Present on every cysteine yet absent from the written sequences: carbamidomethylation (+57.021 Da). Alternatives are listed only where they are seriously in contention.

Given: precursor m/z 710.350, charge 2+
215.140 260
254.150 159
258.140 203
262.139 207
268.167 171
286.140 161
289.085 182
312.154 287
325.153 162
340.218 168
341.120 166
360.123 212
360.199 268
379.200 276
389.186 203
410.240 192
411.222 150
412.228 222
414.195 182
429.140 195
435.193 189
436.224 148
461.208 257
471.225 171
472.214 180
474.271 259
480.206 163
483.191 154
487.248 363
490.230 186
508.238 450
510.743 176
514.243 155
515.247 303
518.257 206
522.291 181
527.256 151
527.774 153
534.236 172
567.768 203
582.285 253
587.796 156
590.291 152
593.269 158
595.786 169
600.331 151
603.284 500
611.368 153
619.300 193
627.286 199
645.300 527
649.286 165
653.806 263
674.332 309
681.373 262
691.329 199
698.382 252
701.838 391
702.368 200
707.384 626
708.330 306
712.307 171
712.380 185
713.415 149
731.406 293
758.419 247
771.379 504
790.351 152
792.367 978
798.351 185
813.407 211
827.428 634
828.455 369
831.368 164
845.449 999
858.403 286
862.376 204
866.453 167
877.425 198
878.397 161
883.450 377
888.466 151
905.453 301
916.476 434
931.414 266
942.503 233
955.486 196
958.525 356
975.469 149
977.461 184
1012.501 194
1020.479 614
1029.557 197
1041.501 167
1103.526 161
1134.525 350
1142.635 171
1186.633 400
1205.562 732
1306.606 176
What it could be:
  LTANDLFHEMTK [99%]
Elemental formula: C62H98N16O20S; Theoretical neutral mass: 1418.6864 Da; Explained intensity: 30%; Backbone bonds with an ion: 9 of 11; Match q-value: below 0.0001; Neutral mass: 1418.685 Da; Order not fixed by the main ion series: M10-K12
Assigned peaks:
* 379.200 = y3
* 508.238 = y4
* 645.300 = y5
* 792.367 = y6
* 905.453 = y7
* 1020.479 = y8
* 510.743 = y8++
* 1134.525 = y9
* 567.768 = y9++
* 1205.562 = y10
* 603.284 = y10++
* 1306.606 = y11
* 653.806 = y11++
* 215.140 = b2
* 515.247 = b5
* 1041.501 = b9
* 490.230 = y4-H2O
* 627.286 = y5-H2O
* 268.167 = b3-H2O
* 487.248 = a5
* 701.838 = p-NH3++
* 414.195 = int. ANDL

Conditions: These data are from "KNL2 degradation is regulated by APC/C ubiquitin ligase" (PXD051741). The biological source of the sample is Arabidopsis thaliana. Protease for the digest: trypsin. These spectra were measured on maXis.